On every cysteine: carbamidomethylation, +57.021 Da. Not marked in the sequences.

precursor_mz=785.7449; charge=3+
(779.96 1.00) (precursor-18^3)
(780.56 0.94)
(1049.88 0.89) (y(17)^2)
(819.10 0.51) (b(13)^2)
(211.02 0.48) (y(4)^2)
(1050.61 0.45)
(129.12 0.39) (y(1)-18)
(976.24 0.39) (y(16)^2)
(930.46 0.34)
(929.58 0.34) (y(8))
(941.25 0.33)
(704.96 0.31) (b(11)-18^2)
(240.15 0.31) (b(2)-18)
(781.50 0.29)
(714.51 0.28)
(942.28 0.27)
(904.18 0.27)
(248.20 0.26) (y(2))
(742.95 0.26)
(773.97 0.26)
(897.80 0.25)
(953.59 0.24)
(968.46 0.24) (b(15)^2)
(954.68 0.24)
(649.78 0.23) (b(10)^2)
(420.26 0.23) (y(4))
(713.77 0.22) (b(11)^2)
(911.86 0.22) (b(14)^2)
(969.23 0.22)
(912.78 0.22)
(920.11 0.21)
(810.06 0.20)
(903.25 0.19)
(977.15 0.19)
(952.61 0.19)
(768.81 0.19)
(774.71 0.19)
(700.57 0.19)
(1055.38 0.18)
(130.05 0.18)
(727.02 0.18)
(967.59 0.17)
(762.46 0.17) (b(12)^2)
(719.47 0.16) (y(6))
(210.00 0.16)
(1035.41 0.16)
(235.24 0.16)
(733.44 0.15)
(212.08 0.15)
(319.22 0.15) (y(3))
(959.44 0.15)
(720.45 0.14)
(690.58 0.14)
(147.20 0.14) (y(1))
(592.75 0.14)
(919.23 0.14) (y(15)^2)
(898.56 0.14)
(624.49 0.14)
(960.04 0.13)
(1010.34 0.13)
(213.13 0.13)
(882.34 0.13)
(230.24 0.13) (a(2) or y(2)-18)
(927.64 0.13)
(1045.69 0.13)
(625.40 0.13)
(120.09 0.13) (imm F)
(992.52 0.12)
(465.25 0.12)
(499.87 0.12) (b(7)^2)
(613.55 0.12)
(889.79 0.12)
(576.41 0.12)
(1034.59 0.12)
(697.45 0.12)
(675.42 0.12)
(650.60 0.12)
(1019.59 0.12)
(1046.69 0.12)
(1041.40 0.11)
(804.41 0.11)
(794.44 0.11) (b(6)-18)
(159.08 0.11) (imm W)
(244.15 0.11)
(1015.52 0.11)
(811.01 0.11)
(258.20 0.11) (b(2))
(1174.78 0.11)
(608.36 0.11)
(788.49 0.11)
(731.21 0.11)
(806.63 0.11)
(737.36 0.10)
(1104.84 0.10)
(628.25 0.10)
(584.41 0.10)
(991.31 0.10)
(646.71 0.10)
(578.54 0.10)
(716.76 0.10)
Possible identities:
  EKFNHRWWGGQPLWITATK 99%
Formula: C112H159N31O26; Mass error: +2.4 ppm; Intensity explained: 37%; Backbone bonds with an ion: 13 of 18; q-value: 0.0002; From protein: Autotaxin (ENPP2, Q13822); Protein positions: 248-266

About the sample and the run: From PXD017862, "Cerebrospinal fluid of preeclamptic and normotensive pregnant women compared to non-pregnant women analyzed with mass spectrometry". Species: Homo sapiens. Experimental condition: material: cerebrospinal fluid; clinical group: preeclampsia. enzyme=trypsin. Run on Orbitrap Fusion Lumos. MS2 resolution: low (0.5 m/z tolerance).